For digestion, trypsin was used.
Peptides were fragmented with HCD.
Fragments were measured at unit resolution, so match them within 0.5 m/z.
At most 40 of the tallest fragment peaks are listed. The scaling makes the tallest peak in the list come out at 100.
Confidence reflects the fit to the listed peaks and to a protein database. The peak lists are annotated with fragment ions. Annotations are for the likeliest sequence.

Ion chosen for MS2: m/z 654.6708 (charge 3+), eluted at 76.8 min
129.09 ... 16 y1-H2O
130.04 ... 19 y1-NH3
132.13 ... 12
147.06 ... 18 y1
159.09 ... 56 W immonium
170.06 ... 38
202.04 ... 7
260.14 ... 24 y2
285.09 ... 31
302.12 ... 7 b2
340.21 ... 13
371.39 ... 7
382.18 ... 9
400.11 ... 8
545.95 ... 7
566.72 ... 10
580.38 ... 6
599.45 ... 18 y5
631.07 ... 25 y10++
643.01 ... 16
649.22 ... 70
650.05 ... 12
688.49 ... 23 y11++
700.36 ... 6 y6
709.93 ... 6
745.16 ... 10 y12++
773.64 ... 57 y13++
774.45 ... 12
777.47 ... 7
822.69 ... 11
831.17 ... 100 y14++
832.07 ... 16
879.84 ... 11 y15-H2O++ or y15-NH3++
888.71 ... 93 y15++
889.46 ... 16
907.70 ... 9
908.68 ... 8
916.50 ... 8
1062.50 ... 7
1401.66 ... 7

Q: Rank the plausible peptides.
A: WDDGLDQYRLTPLELK
Posterior probability: 99%

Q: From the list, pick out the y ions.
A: y1, y2, y5, y6, y10, y11, y12, y13, y14 and y15.